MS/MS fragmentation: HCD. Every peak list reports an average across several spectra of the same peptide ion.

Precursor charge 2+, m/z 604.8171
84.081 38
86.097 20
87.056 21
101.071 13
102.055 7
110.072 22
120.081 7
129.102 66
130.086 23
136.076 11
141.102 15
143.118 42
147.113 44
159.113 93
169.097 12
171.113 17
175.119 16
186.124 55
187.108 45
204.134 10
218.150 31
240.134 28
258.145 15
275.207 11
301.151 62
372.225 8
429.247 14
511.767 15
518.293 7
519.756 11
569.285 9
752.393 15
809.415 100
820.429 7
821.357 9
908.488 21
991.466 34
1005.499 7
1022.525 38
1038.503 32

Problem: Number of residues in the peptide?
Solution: Number of residues: 12.

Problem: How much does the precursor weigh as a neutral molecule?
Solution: It comes to 1207.620 Da, via (m/z − 1.00728) × 2.

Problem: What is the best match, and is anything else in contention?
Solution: SVNVGFSGGEKK
Probability: 0.99

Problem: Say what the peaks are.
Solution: y8 809.42; a2 159.11; y1-H2O 129.10; b3 301.15; b2 187.11; y1 147.11; y10 1022.53; imm K-NH3 84.08; internal EK-H2O 240.13; y1-NH3 130.09; y9 908.49; imm N 87.06; y10 2+ 511.77; internal EK 258.15; y7 752.39; b2-H2O 169.10; y2 275.21; imm E 102.06; y10-NH3 1005.50; imm F 120.08; y5 518.29

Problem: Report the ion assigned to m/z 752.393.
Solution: The identity of the m/z 752.393 peak is y7: the last 7 residues (FSGGEKK), charge 1+.